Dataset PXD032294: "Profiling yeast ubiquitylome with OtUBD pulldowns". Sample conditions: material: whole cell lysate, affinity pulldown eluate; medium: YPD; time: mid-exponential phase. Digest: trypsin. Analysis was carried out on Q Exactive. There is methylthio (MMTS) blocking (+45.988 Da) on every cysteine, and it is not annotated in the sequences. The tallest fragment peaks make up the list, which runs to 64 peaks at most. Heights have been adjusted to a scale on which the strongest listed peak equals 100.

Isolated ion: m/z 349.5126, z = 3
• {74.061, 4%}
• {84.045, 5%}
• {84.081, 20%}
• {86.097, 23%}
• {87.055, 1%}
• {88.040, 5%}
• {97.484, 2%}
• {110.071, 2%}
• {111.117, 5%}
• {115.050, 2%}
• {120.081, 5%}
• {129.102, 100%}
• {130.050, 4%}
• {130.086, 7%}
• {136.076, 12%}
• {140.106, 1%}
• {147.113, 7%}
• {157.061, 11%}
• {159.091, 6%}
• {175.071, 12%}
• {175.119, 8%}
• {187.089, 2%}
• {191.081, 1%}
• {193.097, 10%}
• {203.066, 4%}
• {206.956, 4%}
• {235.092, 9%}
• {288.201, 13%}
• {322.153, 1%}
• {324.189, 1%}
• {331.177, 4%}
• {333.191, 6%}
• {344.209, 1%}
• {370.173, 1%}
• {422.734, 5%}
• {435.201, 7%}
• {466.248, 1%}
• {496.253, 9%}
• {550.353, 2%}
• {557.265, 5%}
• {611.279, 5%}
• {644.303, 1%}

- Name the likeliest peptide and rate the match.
  DSGDRIDLR (0.98)

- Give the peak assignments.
  immonium L/I at 86.097; a1 at 88.040; a2 at 175.071; y1 at 175.119; b2 at 203.066; y2 at 288.201; y7++ at 422.734; y8++ at 466.248; b6 at 644.303

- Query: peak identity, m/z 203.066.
  m/z 203.066, ion b2, the first 2 residues (DS), charge 1+.

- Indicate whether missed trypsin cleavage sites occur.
  It contains 1, located after R5.

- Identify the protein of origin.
  DNA-directed RNA polymerase II subunit RPB1 (RPO21, P04050), residues 408 to 416.

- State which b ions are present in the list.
  b2 and b6.